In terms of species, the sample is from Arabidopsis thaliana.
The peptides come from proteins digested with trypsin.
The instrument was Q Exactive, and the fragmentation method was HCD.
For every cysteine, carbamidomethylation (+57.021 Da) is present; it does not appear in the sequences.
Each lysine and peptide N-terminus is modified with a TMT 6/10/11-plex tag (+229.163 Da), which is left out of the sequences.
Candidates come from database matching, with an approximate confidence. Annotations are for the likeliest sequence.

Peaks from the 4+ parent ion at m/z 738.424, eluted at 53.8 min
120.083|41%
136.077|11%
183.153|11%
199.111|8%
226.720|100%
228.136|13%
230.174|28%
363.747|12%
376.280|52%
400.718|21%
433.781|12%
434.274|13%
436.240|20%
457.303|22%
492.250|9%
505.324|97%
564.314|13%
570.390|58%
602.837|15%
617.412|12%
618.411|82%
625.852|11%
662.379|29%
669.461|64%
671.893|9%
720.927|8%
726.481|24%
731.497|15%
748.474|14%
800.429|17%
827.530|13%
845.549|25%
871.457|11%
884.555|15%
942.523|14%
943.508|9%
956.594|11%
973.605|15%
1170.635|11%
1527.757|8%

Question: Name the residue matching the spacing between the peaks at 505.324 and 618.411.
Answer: A residue mass of 113.084, that of leucine or isoleucine (L/I), matches the observed gap of 113.087.

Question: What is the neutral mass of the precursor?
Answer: 2949.667 Da, from (m/z − 1.00728) × 4.

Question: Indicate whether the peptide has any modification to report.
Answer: Yes (oxidation on M9).

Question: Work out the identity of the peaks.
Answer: 120.083 is immonium F, 228.136 is int VQ, 230.174 is whole tag, 376.280 is y1, 457.303 is b3, 505.324 is y2, 570.390 is b4, 618.411 is y3, 669.461 is b5, 726.481 is b6, 731.497 is y4, 827.530 is b7, 845.549 is y5, 884.555 is b8, 973.605 is y6

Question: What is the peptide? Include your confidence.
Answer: AGVLVGTGM(ox)GGLTVFSEGVQNLIEK 0.99

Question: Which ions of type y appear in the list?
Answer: y1, y2, y3, y4, y5 and y6.